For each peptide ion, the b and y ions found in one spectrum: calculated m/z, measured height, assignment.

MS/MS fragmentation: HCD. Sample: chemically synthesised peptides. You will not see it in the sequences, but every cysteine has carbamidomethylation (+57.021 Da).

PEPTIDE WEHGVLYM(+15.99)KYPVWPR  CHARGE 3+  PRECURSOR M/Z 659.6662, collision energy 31
<peaks>
(654.37; 999) "y5"
(817.44; 224) "y6"
(327.69; 118) "y5^2"
(458.25; 81) "y3"
(945.53; 78) "y7"
(722.36; 73) "b6"
(885.43; 69) "b7"
(831.43; 65) "y13^2"
(609.28; 63) "b5"
(453.19; 60) "b3"
(1032.46; 60) "b8"
(272.17; 58) "y2"
(662.31; 56) "b10^2"
(557.32; 47) "y4"
(762.91; 38) "y12^2"
(316.13; 36) "b2"
(409.22; 32) "y6^2"
(175.12; 29) "y1"
(510.21; 20) "b4"
(628.32; 17) "y9^2"
(546.79; 16) "y8^2"
(580.78; 16) "b9^2"
(1160.56; 16) "b9"
(1092.57; 15) "y8"
(895.96; 15) "y14^2"
(684.86; 12) "y10^2"
(853.41; 9) "b13^2"
(760.37; 7) "b12^2"
(1368.71; 6) "y10"
(516.73; 5) "b8^2"
</peaks>

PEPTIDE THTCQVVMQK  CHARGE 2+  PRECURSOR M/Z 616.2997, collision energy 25
<peaks>
(993.49; 999) "y8"
(239.11; 660) "b2"
(565.78; 393) "y9^2"
(892.44; 242) "y7"
(826.39; 227) "b7"
(406.21; 195) "y3"
(147.11; 139) "y1"
(727.32; 139) "b6"
(340.16; 126) "b3"
(275.17; 79) "y2"
(1085.49; 66) "b9"
(957.43; 60) "b8"
(413.70; 58) "b7^2"
(505.28; 55) "y4"
(732.41; 47) "y6"
</peaks>

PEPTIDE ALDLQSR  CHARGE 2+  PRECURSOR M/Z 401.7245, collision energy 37
<peaks>
(618.32; 999) "y5"
(503.29; 765) "y4"
(175.12; 320) "y1"
(185.13; 282) "b2"
(390.21; 262) "y3"
(262.15; 190) "y2"
(300.16; 106) "b3"
(731.40; 51) "y6"
(252.15; 3) "y4^2"
</peaks>